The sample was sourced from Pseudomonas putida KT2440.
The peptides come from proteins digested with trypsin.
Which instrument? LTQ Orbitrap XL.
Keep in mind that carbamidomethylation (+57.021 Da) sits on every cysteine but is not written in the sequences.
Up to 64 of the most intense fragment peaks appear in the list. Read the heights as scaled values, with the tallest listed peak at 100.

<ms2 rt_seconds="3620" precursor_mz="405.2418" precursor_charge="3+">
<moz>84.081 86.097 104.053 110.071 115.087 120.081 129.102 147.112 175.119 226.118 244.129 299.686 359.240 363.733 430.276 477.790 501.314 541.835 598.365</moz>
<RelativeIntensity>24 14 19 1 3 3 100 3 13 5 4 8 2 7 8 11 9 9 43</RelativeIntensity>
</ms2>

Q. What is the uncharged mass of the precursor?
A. 1212.704 Da, from (m/z − 1.00728) × 3.

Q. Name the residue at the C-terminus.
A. Arginine, R.

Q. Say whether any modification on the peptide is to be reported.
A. Nope.

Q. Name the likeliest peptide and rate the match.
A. MKLDKPAAIAR (firm, 99%)

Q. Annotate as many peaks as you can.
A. y1 at 175.119; y3 at 359.240; y4 at 430.276; y5 at 501.314; y6 at 598.365; y6++ at 299.686; y7++ at 363.733; y9++ at 477.790; y10++ at 541.835; int. DK at 244.129; imm K-NH3 at 84.081; imm L/I at 86.097; imm M at 104.053

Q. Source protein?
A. Uncharacterized protein (PP_4562, Q88EA4), residues 1 to 11.

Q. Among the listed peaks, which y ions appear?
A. y1, y3, y4, y5, y6, y7, y9 and y10.

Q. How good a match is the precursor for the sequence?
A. The deviation from the calculated m/z of 405.2410 is +1.9 ppm.